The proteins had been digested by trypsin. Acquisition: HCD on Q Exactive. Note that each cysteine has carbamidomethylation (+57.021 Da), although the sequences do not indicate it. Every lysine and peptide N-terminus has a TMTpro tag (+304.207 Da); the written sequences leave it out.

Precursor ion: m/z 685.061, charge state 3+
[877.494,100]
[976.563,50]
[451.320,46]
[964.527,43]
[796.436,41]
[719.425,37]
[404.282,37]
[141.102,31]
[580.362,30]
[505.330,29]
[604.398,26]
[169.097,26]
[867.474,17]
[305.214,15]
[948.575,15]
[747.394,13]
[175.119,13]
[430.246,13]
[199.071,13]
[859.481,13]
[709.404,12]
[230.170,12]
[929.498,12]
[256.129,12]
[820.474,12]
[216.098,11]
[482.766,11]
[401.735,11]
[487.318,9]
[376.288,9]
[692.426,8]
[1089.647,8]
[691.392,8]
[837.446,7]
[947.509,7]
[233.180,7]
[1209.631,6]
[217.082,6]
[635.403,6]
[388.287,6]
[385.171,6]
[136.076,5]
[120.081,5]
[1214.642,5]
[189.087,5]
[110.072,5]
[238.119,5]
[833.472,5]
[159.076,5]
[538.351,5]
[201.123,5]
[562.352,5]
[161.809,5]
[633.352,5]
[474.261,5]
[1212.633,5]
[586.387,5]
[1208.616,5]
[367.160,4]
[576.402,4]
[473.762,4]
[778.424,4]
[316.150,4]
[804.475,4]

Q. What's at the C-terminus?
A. Lysine (K)

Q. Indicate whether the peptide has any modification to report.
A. No, there is none to report.

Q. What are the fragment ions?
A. y1 = 451.32, y2 = 580.36, y3 = 709.40, y4 = 796.44, y5 = 867.47, y6 = 964.53, y6++ = 482.77, b1 = 404.28, b2 = 505.33, b3 = 604.40, b4 = 719.43, b5 = 820.47, b6 = 877.49, b7 = 976.56, b8 = 1089.65, y2-H2O = 562.35, y3-H2O = 691.39, y4-H2O = 778.42, y6-H2O++ = 473.76, b2-H2O = 487.32, b3-H2O = 586.39, b6-H2O = 859.48, a1 = 376.29, a3 = 576.40, internal-PA-CO = 141.10, internal-TG = 159.08, internal-PA = 169.10, internal-DT-CO = 189.09, internal-DT-H2O = 199.07, internal-TV = 201.12, internal-DT = 217.08, internal-PAS-H2O = 238.12, internal-PAS = 256.13, internal-TVD = 316.15, internal-PASE = 385.17, whole tag = 305.21, y6-H2O++ M+1 = 474.26

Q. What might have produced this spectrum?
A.
#1 VTVDTGVIPASEEK, probability 0.99